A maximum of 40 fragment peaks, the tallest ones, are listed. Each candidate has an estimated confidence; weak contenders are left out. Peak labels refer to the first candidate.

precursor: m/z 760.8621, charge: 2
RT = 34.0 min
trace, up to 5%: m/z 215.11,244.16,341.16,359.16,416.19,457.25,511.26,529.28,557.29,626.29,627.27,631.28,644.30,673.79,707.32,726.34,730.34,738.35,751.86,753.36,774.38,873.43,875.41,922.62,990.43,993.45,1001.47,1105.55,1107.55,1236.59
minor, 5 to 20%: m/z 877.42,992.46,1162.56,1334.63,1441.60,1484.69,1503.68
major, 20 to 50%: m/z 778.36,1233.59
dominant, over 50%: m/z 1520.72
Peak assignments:
  244.16 y2
  341.16 b3-18
  359.16 b3
  416.19 b4
  511.26 b5-18
  529.28 b5
  626.29 b6-18
  631.28 y5
  644.30 b6
  751.86 precursor-18^2
  778.36 y6
  877.42 y7
  992.46 y8
  1001.47 b9-18
  1105.55 y9
  1162.56 y10
  1233.59 y11
  1334.63 y12
  1520.72 precursor
Best match: WTAGLDVFEEEPK
Certainty: 99%
Formula: C70H101N15O23
Theoretical neutral mass: 1519.7195 Da
Cleavages seen: 9 of 12
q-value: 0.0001
Source protein: Hydroxyphenylpyruvate reductase (PDIGIT_LOCUS14311, A0A9W4XUH6)
Residues: 267-279
Cleavage: one end was not made by the enzyme

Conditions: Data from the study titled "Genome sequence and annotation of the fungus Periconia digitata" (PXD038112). Species of origin: Periconia digitata. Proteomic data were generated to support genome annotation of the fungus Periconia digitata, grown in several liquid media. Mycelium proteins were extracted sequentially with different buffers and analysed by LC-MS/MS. The sample: strain: Y3 (CNCM I-4278); material: mycelium. Cleavage enzyme: trypsin. Instrument: timsTOF Pro.